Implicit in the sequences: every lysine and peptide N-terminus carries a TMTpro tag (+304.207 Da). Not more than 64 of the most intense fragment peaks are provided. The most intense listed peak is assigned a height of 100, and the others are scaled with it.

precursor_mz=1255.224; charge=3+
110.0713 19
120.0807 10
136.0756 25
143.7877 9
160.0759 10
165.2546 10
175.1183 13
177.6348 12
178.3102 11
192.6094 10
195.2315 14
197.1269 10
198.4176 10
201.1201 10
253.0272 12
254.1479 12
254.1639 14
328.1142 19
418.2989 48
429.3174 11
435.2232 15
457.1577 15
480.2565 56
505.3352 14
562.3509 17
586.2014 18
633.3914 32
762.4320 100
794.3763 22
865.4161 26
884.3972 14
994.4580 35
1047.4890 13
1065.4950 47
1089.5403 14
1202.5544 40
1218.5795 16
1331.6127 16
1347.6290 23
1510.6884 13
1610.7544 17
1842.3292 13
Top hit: LSGAEPDDEEYQEFEEM[Oxidation]LEHAEAAQDFASR (99%)
Backbone bonds with an ion: 16 of 29
Organism: Mus musculus
Observed mass: 3762.650 Da
Order taken from the database: P6-D8, Q12-E19, A24-D26, F27-S29
Interpreted peaks: 175.1183 y_1 | 480.2565 y_4 | 794.3763 y_7 | 865.4161 y_8 | 994.4580 y_9 | 1065.4950 y_10 | 1202.5544 y_11 | 418.2989 b_1 | 505.3352 b_2 | 562.3509 b_3 | 633.3914 b_4 | 762.4320 b_5 | 1089.5403 b_8 | 1218.5795 b_9 | 1347.6290 b_10 | 1510.6884 b_11 | 1047.4890 y_10-H2O | 328.1142 int PDD | 457.1577 int EPDD | 586.2014 int PDDEE | 110.0713 imm(H) | 120.0807 imm(F) | 136.0756 imm(Y)

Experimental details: Organism(s): Mus musculus. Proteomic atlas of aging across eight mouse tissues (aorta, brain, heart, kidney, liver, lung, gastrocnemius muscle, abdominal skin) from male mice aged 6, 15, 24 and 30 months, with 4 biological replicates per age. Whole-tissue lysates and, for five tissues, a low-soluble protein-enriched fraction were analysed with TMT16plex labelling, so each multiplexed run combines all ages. Conditions of this sample: strain: C57BL/6J; genotype: wild type; mixed in run: ages 6, 15, 24 and 30 months. Proteolysis was carried out with trypsin. Instrument for these spectra: Orbitrap Fusion Lumos.